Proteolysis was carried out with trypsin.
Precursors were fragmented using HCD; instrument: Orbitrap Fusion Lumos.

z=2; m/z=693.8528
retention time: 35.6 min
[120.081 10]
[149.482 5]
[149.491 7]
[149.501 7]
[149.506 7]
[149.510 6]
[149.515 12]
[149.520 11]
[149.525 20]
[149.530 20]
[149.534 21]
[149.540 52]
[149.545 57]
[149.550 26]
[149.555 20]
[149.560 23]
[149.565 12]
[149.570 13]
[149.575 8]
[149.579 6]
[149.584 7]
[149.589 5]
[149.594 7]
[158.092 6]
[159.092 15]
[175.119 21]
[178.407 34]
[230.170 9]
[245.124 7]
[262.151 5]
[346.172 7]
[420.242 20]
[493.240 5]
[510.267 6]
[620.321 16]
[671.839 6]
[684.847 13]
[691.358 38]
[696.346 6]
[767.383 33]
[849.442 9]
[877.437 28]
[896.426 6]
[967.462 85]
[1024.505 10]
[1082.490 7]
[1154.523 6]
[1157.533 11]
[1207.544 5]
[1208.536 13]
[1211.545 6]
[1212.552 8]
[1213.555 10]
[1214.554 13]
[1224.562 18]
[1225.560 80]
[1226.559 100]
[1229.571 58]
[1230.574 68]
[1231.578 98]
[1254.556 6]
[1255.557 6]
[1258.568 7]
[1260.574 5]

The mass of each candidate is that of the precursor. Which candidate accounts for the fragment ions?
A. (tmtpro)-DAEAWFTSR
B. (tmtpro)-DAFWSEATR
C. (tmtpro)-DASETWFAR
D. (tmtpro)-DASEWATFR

Choice A, (tmtpro)-DAEAWFTSR. The number of matched b and y ions is 12 for A, 4 for B, 4 for C and 4 for D.

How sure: very high
Interpreted peaks: 120.081 Imm-F, 158.092 y1-17, 159.092 Imm-W, 175.119 y1, 245.124 y2-17, 262.151 y2, 346.172 y3-17, 420.242 b1, 493.240 y4-17, 510.267 y4, 620.321 b3, 684.847 precursor-18(2+), 691.358 b4, 696.346 y5, 767.383 y6, 849.442 a5, 877.437 b5, 896.426 y7, 967.462 y8, 1024.505 b6